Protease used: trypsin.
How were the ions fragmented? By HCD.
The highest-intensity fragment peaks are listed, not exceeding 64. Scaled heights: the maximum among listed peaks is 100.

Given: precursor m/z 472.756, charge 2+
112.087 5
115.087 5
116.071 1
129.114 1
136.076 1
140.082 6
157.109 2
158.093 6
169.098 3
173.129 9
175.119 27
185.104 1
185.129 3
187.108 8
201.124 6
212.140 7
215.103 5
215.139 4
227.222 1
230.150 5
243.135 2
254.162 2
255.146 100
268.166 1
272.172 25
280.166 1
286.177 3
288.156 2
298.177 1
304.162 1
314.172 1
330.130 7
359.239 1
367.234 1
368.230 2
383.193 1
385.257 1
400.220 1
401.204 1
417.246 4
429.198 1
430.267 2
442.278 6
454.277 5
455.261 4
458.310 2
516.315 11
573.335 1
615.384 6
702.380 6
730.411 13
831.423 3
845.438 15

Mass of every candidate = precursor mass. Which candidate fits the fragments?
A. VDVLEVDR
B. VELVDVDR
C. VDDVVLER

C
How many b and y ions match? 5 for A, 2 for B and 10 for C.

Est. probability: 0.99
What each peak is: {"y1+": 175.12, "y2+": 304.16, "y3+": 417.25, "y4+": 516.32, "y5+": 615.38, "y6+": 730.41, "y7+": 845.44, "b2+": 215.10, "b3+": 330.13, "b4+": 429.20, "y1-H2O+": 157.11, "y1-NH3+": 158.09, "y3-NH3+": 400.22, "a2+": 187.11, "a4+": 401.20, "int DVV": 314.17, "Imm-R-NH3": 112.09, "Imm-R": 129.11}
Further peaks fit a co-eluting peptide: LEEDVALR, charge 2, m/z 472.76; its peaks: b2+ 243.14, y3+ 359.24, y4+ 458.31, y5+ 573.34, y6+ 702.38, y7+ 831.42